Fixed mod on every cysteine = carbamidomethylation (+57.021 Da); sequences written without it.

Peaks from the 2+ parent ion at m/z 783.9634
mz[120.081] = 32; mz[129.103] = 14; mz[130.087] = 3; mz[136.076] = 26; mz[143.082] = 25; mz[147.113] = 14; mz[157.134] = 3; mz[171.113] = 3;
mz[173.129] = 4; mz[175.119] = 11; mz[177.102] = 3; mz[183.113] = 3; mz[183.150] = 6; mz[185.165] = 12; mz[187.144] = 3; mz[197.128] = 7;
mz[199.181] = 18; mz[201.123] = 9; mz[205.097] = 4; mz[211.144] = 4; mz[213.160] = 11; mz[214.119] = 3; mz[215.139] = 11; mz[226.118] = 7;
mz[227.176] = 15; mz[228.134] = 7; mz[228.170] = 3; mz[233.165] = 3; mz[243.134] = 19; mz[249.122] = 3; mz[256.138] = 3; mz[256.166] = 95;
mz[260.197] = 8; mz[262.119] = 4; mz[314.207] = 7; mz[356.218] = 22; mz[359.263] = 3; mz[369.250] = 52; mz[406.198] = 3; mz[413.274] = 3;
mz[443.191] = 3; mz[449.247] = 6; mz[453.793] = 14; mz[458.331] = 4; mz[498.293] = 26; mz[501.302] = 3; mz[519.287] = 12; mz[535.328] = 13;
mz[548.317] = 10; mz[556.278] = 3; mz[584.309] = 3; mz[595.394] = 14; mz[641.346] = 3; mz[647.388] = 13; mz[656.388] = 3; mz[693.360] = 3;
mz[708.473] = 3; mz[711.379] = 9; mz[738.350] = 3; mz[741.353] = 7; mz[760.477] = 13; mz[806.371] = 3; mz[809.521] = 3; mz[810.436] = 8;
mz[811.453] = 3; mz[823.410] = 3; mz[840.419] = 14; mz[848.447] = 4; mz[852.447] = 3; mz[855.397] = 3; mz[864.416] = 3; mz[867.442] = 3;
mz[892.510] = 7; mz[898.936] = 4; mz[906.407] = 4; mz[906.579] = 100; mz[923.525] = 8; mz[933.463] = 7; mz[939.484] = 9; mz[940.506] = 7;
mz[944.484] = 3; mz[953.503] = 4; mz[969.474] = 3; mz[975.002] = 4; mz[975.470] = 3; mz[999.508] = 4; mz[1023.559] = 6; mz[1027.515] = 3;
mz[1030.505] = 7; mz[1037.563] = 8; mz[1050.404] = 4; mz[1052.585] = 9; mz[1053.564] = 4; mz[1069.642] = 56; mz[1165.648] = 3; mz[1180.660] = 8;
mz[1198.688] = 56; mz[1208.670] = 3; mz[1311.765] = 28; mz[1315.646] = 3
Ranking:
1. (+43.01)-VIIEYPTLHVVLK | confident
Modified residues: carbamylation on the N-terminus | Chemical formula: C75H123N17O19 | Monoisotopic mass: 1565.9181 Da | Precursor mass error: -3.7 ppm | Intensity explained: 67% | Protein match: Box C/D snoRNA protein 1 (ZNHIT6, Q9NWK9) | Taxon: Homo sapiens | Stretches of unproven order: none
Fragment annotation: {"129.103": "y(1)-18", "130.087": "y(1)-17", "136.076": "imm. Y", "143.082": "b(1)", "147.113": "y(1)", "185.165": "VL-28 internal", "187.144": "TL-28 internal", "197.128": "TL-18 internal", "199.181": "II-28 internal", "213.160": "VL internal", "215.139": "TL internal", "227.176": "II internal", "228.170": "a(2)", "243.134": "IE internal", "256.166": "b(2)", "260.197": "y(2)", "356.218": "IIE internal", "359.263": "y(3)", "369.250": "b(3)", "406.198": "IEY internal", "453.793": "y(8)^2", "458.331": "y(4)", "498.293": "b(4)", "535.328": "y(9)^2", "548.317": "PTLHV internal", "595.394": "y(5)", "647.388": "y(11)-18^2", "656.388": "y(11)^2", "708.473": "y(6)", "809.521": "y(7)", "906.579": "y(8)", "1069.642": "y(9)", "1198.688": "y(10)", "1208.670": "b(10)", "1311.765": "y(11)"}

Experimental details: Source species: Homo sapiens. Sample conditions: run type: fraction series; strain: HEK293; material: cells; dose: 250 µg peptide; fraction: 03. Digestion protease: trypsin. Peptides were fragmented with HCD.